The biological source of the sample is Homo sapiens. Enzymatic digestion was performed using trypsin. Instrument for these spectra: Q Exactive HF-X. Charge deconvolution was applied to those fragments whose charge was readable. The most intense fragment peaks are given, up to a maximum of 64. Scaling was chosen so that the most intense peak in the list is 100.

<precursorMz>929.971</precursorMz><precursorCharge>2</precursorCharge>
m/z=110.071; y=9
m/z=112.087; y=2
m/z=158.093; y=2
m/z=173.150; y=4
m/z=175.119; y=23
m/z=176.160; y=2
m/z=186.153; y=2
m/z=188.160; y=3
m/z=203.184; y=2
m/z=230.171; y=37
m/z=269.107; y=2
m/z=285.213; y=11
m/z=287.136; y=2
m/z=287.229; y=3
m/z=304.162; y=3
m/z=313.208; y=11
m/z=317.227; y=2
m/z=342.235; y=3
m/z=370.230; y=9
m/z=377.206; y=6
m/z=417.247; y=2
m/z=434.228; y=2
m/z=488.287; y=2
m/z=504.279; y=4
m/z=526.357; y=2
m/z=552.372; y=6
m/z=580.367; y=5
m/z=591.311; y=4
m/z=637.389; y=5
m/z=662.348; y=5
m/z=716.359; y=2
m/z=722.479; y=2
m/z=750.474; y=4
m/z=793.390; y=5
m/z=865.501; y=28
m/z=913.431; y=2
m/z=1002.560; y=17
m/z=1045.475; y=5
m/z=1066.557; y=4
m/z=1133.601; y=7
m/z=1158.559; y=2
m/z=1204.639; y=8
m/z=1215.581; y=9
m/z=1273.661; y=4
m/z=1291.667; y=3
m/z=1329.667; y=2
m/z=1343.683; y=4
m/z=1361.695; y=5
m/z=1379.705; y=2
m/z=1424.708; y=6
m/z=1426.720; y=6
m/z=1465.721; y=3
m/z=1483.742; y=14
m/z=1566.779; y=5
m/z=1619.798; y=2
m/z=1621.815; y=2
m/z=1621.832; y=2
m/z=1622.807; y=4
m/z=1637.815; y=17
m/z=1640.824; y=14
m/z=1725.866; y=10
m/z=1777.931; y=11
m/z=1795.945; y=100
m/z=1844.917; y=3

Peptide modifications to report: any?
Yep: a TMT 6/10/11-plex tag on the N-terminus and oxidation on M1.

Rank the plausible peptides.
(+229.16)-M(+15.99)GPLGLDHMASSIER (very strong)

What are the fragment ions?
230.171 [cleaved tag], 865.501 [b7-CH4SO], 175.119 [y1], 1002.560 [b8-CH4SO], 370.230 [b2-CH4SO], 110.071 [imm. H], 1215.581 [y11], 1204.639 [b10-CH4SO], 1133.601 [b9-CH4SO], 377.206 [b1], 637.389 [b5-CH4SO], 580.367 [b4-CH4SO], 662.348 [y6], 1045.475 [y9], 793.390 [y7], 1066.557 [b8], 504.279 [y4], 750.474 [b6-CH4SO], 591.311 [y5], 1291.667 [b11-CH4SO], 1465.721 [y14-NH3], 304.162 [y2], 434.228 [b2], 1158.559 [y10], 158.093 [y1-NH3], 417.247 [y3], 287.136 [y2-NH3], 112.087 [imm. R-NH3]

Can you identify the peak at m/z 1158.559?
The ion at m/z 1158.559 is y10, corresponding to the last 10 residues (LDHMASSIER), charge 1+.

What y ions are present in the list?
y1, y2, y3, y4, y5, y6, y7, y9, y10 and y11.